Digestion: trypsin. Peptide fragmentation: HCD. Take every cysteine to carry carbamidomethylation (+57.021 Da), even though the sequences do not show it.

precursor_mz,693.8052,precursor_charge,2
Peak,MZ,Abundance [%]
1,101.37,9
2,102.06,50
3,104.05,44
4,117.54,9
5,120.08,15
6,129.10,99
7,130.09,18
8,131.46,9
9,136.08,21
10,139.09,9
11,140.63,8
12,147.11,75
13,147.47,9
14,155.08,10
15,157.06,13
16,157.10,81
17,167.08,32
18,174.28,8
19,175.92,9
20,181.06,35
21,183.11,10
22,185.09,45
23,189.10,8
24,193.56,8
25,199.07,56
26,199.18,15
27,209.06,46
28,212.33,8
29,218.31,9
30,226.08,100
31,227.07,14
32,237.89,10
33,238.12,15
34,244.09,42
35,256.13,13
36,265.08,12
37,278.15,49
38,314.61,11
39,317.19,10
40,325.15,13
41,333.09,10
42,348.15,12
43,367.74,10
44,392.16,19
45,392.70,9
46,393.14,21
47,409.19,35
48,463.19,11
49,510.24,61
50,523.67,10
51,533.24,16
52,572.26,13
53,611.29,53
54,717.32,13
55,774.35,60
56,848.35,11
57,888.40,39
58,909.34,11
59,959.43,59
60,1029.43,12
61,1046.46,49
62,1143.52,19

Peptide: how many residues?
Length: 12 residues.

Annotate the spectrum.
147.11 = y1 +K | 278.15 = y2 +M | 409.19 = y3 +M | 510.24 = y4 +T | 611.29 = y5 +T | 774.35 = y6 +Y | 888.40 = y7 +N | 959.43 = y8 +A | 1046.46 = y9 +S | 1143.52 = y10 +P | 572.26 = y10^2+ | 244.09 = b2 +EN | 129.10 = y1-H2O | 130.09 = y1-NH3 | 1029.43 = y9-NH3 | 226.08 = b2-H2O | 227.07 = b2-NH3 | 102.06 = a1 | 157.10 = int. PS-CO | 167.08 = int. PS-H2O | 185.09 = int. PS | 238.12 = int. PSA-H2O | 256.13 = int. PSA | 533.24 = int. PSANY | 104.05 = imm M | 136.08 = imm Y

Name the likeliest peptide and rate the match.
  ENPSANYTTMMK: high

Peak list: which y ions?
y1, y2, y3, y4, y5, y6, y7, y8, y9 and y10.

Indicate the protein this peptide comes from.
Sulfotransferase 1 family member D1 (Sult1d1, Q3UZZ6), residues 234 to 245.

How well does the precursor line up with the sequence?
The theoretical value, m/z 693.8050, yields a relative error of +0.2 ppm.